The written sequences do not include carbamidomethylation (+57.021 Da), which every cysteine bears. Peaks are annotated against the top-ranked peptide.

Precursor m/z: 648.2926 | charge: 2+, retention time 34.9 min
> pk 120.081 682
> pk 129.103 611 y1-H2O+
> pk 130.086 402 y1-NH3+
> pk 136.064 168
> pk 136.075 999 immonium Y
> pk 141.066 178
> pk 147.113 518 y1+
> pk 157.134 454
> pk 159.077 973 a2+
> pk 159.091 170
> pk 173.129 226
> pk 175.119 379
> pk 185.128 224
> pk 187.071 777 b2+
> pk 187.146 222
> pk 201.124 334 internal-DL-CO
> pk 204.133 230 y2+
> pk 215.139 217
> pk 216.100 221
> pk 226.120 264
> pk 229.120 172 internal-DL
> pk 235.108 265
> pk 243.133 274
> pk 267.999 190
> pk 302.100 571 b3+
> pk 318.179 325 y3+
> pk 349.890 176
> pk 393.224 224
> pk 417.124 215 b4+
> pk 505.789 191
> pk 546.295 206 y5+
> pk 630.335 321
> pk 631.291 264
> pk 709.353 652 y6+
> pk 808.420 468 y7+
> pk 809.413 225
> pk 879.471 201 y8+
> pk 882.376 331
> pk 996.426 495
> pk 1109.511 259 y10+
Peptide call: DADDAVYDLNGK [99%]
Modifications: none; Formula: C54H82N14O23; Calculated monoisotopic mass: 1294.5677 Da; Share of listed intensity explained: 55%; Cleavages seen: 9 of 11; Observed mass: 1294.571 Da; Order taken from the database: D1-A2, D8-L9

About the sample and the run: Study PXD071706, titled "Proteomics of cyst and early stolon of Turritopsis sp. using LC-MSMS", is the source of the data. Conditions of this sample: organism: Turritopsis sp; material: early stolon; treatment: mechanical injury. The protease here was trypsin. Instrument: LTQ Orbitrap (fragmentation by HCD).